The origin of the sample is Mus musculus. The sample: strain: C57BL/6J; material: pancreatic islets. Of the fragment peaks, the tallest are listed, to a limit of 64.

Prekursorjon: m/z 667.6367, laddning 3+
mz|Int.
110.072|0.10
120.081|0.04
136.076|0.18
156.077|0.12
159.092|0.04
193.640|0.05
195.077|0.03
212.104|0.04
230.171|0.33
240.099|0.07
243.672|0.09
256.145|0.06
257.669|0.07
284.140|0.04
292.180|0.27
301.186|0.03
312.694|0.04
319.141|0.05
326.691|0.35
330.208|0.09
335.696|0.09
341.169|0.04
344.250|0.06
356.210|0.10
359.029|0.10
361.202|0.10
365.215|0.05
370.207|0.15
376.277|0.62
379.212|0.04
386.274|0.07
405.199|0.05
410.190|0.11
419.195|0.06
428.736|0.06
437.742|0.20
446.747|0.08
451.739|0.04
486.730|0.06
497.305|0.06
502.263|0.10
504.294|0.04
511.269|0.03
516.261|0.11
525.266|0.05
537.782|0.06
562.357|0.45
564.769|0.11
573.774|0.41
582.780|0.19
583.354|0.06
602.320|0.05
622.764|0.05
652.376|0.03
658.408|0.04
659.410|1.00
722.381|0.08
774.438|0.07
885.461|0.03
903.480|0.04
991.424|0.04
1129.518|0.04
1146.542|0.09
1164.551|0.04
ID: [TMT6plex]-RQS[Phospho]SS[Phospho]YEDPWK[TMT6plex] (prob. 65%) / [TMT6plex]-RQS[Phospho]SSY[Phospho]EDPWK[TMT6plex] (prob. 20%) / [TMT6plex]-RQS[Phospho]S[Phospho]SYEDPWK[TMT6plex] (prob. 10%)
Taxon: Mus musculus
Neutral mass: 1999.888 Da
Assigned peaks for the first candidate: 136.076 imm(Y), 159.092 imm(W), 193.640 b1++, 230.171 intact tag, 256.145 PW-CO internal, 257.669 b2++, 284.140 PW internal, 292.180 b3-H3PO4++, 330.208 y3++, 335.696 b4-H3PO4++, 341.169 b3++, 376.277 y1, 379.212 y4-NH3++, 386.274 b1, 419.195 b5-H3PO4++, 497.305 b2-NH3, 525.266 y6-NH3++, 562.357 y2, 583.354 b3-H3PO4, 622.764 b8-H3PO4++, 659.410 y3, 774.438 y4, 903.480 y5